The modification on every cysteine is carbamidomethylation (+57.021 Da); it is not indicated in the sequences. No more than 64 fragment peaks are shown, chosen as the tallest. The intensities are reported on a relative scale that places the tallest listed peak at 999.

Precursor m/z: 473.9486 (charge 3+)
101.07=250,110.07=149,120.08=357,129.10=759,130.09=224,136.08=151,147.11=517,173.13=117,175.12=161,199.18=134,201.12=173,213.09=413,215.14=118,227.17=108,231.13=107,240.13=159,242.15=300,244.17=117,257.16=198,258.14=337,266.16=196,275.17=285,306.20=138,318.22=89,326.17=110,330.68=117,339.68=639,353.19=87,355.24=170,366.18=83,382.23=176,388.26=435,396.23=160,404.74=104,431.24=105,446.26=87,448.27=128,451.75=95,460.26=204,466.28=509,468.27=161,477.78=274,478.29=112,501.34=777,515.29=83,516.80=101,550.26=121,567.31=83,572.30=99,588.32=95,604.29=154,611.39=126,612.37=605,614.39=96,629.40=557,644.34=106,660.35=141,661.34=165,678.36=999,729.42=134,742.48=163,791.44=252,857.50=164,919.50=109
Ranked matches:
* KHSLPDIQLLQK (confidence 99%)
PTMs: none
Chemical formula: C64H110N18O18
Calculated mass: 1418.8245 Da
Error: -0.4 ppm
Matched intensity: 78%
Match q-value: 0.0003
Measured neutral mass: 1418.824 Da
Peak assignments: b6 678.36 | y4 501.34 | y1-H2O 129.10 | b6²⁺ 339.68 | y5-NH3 612.37 | y5 629.40 | y1 147.11 | b4 466.28 | y3 388.26 | internal-PD 213.09 | y2-NH3 258.14 | internal-IQ 242.15 | y2 275.17 | y8²⁺ 477.78 | b7 791.44 | immonium Q 101.07 | y1-NH3 130.09 | b8²⁺ 460.26 | y2-H2O 257.16 | b2 266.16 | internal-SL 201.12 | internal-IQL 355.24 | y7 857.50 | y6 742.48 | parent-NH3³⁺ 468.27 | b7²⁺ 396.23 | immonium H 110.07 | b6-H2O 660.35 | internal-LL-CO 199.18 | b4-H2O 448.27 | internal-SL-CO 173.13 | b6-H2O²⁺ 330.68 | y8²⁺+i 478.29 | internal-LPD 326.17 | b8 919.50 | internal-LL 227.17 | y11³⁺ 431.24 | b9²⁺ 516.80 | b3 353.19 | internal-PDIQL 567.31

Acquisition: Instrument = Orbitrap Fusion ETD; fragmentation = HCD. The sample consists of synthetic peptides.